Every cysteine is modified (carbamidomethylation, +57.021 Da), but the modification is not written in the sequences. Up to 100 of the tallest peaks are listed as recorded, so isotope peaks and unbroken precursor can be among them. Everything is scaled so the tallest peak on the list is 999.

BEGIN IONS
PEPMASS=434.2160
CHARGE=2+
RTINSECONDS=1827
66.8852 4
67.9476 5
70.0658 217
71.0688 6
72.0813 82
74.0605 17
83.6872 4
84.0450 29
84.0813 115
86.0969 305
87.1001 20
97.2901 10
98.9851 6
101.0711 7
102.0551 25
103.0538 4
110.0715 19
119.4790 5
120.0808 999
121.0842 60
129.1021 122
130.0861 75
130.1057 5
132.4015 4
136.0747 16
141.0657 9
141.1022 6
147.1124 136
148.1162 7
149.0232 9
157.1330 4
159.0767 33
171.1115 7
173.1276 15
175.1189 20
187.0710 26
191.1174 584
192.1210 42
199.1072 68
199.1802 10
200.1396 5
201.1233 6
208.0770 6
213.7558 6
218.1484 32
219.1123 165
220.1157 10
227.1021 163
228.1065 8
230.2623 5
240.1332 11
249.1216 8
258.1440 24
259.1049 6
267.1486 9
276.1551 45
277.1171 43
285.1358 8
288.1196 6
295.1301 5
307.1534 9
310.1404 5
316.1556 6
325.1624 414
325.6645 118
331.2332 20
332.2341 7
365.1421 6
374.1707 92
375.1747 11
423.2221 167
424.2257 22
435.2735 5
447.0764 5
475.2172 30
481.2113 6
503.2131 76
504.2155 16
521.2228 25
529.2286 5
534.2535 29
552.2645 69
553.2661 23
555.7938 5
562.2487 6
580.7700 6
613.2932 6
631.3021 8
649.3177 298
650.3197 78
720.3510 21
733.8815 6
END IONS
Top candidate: FAPEFEK, probability 0.99
Formula: C42H58N8O12 | Intensity explained: 83% | Bond coverage: 6 of 6 | Source protein: protein disulfide-isomerase (TGGT1_249270, S7V0F2) | Location: 186-192 | Observed mass: 866.417 Da
Ion assignments:
70.0658 → imm. P
71.0688 → imm. P+i
84.0450 → imm. E-H2O
84.0813 → imm. K-NH3
102.0551 → imm. E
120.0808 → imm. F
121.0842 → imm. F+i
129.1021 → y1-H2O
130.0861 → y1-NH3
130.1057 → y1-H2O+i
147.1124 → y1
148.1162 → y1+i
191.1174 → a2
192.1210 → a2+i
199.1072 → internal PE-CO
219.1123 → b2
220.1157 → b2+i
227.1021 → internal PE
228.1065 → internal PE+i
249.1216 → internal EF-CO
258.1440 → y2-H2O
259.1049 → internal EF-H2O
276.1551 → y2
277.1171 → internal EF
316.1556 → y5-H2O²⁺
325.1624 → y5²⁺
325.6645 → y5²⁺+i
374.1707 → internal PEF
375.1747 → internal PEF+i
423.2221 → y3
424.2257 → y3+i
503.2131 → internal PEFE
504.2155 → internal PEFE+i
534.2535 → y4-H2O
552.2645 → y4
553.2661 → y4+i
631.3021 → y5-H2O
649.3177 → y5
650.3197 → y5+i
720.3510 → y6

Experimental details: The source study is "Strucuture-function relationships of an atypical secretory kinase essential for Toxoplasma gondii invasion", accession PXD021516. The analysed material came from Toxoplasma gondii GT1. The peptides come from proteins digested with trypsin. The instrument used was Q Exactive Plus.